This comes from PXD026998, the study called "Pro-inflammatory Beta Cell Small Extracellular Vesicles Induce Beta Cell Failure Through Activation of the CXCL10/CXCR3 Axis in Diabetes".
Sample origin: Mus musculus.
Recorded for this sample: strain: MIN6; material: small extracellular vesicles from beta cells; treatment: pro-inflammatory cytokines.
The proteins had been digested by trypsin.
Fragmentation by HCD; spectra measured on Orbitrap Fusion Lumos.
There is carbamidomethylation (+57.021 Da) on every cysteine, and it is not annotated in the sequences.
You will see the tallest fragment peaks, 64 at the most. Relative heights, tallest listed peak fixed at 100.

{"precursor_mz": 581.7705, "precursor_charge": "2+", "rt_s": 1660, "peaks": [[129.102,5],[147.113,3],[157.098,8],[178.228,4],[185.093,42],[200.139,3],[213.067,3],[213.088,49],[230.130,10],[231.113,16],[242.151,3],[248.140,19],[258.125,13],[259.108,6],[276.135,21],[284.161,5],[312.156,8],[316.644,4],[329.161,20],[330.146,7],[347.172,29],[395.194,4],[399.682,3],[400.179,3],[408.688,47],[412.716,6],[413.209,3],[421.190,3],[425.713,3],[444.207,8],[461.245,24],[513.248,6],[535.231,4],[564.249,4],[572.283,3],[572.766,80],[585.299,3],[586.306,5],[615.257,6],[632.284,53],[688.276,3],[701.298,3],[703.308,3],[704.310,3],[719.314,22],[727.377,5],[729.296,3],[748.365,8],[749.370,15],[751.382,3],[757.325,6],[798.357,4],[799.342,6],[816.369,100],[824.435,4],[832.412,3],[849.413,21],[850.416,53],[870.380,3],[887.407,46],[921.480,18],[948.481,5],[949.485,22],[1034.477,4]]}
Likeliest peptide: QFAPSPNCNK, very high
Modified residues: only the fixed ones
Formula: C49H75N15O16S
Theoretical neutral mass: 1161.5237 Da
Explained intensity: 63%
Cleavages seen: 8 of 9
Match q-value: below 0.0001
What each peak is: 147.113 y1 | 421.190 y3 | 535.231 y4 | 632.284 y5 | 316.644 y5 2+ | 719.314 y6 | 816.369 y7 | 408.688 y7 2+ | 887.407 y8 | 444.207 y8 2+ | 1034.477 y9 | 276.135 b2 | 347.172 b3 | 129.102 y1-H2O | 615.257 y5-NH3 | 798.357 y7-H2O | 799.342 y7-NH3 | 399.682 y7-H2O 2+ | 400.179 y7-NH3 2+ | 870.380 y8-NH3 | 258.125 b2-H2O | 259.108 b2-NH3 | 329.161 b3-H2O | 330.146 b3-NH3 | 513.248 b5-H2O | 248.140 a2 | 572.766 precursor-H2O 2+ | 157.098 internal-PS-CO | 185.093 internal-PS